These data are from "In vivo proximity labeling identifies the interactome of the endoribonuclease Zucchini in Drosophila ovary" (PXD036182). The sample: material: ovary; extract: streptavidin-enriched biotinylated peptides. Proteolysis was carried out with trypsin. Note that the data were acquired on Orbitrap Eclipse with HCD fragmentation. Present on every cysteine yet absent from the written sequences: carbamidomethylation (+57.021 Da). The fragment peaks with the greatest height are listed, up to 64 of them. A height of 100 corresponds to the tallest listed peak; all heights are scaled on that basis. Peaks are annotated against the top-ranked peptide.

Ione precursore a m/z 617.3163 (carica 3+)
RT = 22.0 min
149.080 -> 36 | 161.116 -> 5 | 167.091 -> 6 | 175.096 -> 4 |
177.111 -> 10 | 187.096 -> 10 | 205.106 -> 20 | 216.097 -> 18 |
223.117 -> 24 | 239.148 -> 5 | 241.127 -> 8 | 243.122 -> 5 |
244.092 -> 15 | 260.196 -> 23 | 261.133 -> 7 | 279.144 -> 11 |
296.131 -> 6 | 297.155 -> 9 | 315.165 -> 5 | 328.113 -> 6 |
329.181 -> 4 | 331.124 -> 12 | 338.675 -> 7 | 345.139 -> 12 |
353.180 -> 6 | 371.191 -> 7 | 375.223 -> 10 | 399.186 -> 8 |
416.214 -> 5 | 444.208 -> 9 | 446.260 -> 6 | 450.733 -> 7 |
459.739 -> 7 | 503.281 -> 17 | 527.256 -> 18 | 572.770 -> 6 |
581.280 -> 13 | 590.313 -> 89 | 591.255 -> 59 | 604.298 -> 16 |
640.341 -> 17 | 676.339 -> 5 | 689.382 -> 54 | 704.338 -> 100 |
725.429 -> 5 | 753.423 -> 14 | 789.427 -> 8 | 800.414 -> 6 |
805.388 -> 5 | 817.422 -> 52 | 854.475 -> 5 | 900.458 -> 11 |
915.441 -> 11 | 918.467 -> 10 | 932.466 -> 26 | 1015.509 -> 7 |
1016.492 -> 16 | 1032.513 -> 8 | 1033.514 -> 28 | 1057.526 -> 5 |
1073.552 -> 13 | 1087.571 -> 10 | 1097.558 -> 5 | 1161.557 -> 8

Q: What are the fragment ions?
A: 260.196: y2 +LK, 375.223: y3 +D, 446.260: y4 +A, 503.281: y5 +G, 590.313: y6 +S, 689.382: y7 +V, 932.466: y9 +NE, 1033.514: y10 +T, 591.255: b5, 296.131: b5²⁺, 704.338: b6 +I, 817.422: b7 +I, 918.467: b8 +T, 459.739: b8²⁺, 1032.513: b9 +N, 1161.557: b10 +E, 581.280: b10²⁺, 800.414: y8-H2O, 915.441: y9-NH3, 1015.509: y10-H2O, 1016.492: y10-NH3, 527.256: b5-CH4SO, 640.341: b6-CH4SO, 753.423: b7-CH4SO, 854.475: b8-CH4SO, 900.458: b8-H2O, 450.733: b8-H2O²⁺, 1097.558: b10-CH4SO, 572.770: b10-NH3²⁺, 676.339: a6, 789.427: a7, 216.097: int TN, 244.092: int NE, 315.165: int VSGA, 329.181: int ITN, 331.124: int SGAD, 345.139: int TNE, 444.208: int TNEV

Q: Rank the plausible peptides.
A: ARM[Oxidation]TDIITNEVSGADLK
Conf.: near certain

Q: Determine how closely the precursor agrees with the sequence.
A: Expected m/z 617.3157; deviation +1.0 ppm.

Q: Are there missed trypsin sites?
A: 1 altogether: after R2.

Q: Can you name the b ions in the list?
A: b5, b6, b7, b8, b9 and b10.

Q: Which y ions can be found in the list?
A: y2, y3, y4, y5, y6, y7, y9 and y10.